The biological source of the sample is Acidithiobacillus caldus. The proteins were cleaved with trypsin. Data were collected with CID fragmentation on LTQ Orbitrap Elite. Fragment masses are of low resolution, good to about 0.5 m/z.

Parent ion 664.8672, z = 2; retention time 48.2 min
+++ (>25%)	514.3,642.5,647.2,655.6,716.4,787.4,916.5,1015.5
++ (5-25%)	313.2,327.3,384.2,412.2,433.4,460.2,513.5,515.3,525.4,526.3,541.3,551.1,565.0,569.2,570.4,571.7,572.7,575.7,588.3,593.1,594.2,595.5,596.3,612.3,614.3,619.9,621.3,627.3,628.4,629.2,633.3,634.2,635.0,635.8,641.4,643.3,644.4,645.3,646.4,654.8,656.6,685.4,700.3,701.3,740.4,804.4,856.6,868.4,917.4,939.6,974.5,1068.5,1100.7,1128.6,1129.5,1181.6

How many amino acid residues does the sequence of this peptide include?
13 residues.

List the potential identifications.
LAGLGLYDGPQPK
Probability: 95%

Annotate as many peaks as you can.
327.3 a4, 384.2 a5, 412.2 b5, 525.4 b6, 526.3 y5, 572.7 y11^2+, 641.4 y6, 655.6 prec-18^2+, 804.4 y7, 974.5 y9, 1068.5 b11-17

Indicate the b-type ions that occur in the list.
b5 and b6.

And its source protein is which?
Formate dehydrogenase (BAE30_07345, A0A1E7YWK7), residues 730 to 742; it is shared, with other genes numbering 2.

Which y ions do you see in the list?
y5, y6, y7, y9 and y11.